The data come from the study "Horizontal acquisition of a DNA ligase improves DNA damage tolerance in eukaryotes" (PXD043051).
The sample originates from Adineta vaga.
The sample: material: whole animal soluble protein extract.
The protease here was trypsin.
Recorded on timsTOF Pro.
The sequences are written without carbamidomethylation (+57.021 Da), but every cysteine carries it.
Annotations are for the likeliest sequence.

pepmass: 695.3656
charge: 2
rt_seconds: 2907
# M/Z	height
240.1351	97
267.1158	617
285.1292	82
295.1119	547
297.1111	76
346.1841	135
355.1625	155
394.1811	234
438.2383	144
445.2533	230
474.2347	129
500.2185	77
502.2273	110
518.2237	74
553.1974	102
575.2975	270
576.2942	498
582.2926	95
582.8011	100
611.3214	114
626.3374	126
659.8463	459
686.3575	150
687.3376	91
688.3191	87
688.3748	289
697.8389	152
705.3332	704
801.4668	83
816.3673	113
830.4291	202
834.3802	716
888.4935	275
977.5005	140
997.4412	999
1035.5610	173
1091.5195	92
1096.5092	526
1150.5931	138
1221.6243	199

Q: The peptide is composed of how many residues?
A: Residue count: 13.

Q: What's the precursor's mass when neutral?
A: Neutral mass: 1388.717 Da; formula: (m/z − 1.00728) × 2.

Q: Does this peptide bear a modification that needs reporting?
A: Modifications to report: none.

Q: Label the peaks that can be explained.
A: y4 = 438.2383; y5 = 575.2975; y6 = 688.3748; y7 = 801.4668; y8 = 888.4935; y9 = 1035.5610; y10 = 1150.5931; y11 = 1221.6243; y11 2+ = 611.3214; y12 2+ = 659.8463; b3 = 240.1351; b4 = 355.1625; b5 = 502.2273; a5 = 474.2347; prec-H2O 2+ = 686.3575; internal-PADFS = 518.2237

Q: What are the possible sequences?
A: APADFSIIHYAGK
Probability correct: 99%
Likely interfering peptide: MYVYEEMVNGR (2+, m/z 695.81): b2 = 295.1119; y3 = 346.1841; b3 = 394.1811; y4 = 445.2533; y5 = 576.2942; y6 = 705.3332; y7 = 834.3802; y8 = 997.4412; y9 = 1096.5092